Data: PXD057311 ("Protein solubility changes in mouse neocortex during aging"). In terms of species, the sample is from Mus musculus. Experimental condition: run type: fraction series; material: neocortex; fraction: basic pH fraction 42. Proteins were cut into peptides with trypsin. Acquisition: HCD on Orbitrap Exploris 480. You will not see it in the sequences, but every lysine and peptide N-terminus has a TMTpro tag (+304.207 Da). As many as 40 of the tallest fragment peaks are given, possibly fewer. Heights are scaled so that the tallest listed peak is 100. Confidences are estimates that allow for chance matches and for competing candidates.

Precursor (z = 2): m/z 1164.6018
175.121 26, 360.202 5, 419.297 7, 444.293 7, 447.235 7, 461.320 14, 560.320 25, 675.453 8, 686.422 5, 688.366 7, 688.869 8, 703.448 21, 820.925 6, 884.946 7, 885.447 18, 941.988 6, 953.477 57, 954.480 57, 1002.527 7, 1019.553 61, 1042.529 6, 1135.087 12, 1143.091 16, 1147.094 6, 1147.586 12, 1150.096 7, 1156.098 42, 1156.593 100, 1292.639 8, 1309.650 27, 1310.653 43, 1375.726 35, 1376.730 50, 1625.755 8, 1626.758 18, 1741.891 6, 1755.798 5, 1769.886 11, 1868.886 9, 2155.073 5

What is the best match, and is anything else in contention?
RIEGSGDQIDTYELSGGAR (prob. 0.99)

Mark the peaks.
y1 (175.121); y4 (360.202); y5 (447.235); b1 (461.320); y6 (560.320); a3 (675.453); b3-NH3 (686.422); b10++ (688.366); b10++ 13C (688.869); b3 (703.448); b13++ (884.946); y9 (953.477); y9 13C (954.480); b7-NH3 (1002.527); b7 (1019.553); p-NH3++ (1156.098); p-NH3++ 13C (1156.593); y12 (1309.650); y12 13C (1310.653); b10 (1375.726); b10 13C (1376.730); y16 (1625.755)

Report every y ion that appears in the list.
y1, y4, y5, y6, y9, y12 and y16.

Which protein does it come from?
Dynamin-1 (Dnm1, P39053), residues 343 to 361.

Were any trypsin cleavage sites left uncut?
The missed-cleavage count is 1, with no cut after R1.

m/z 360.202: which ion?
You are looking at y4 at m/z 360.202, which corresponds to the last 4 residues (GGAR), charge 1+.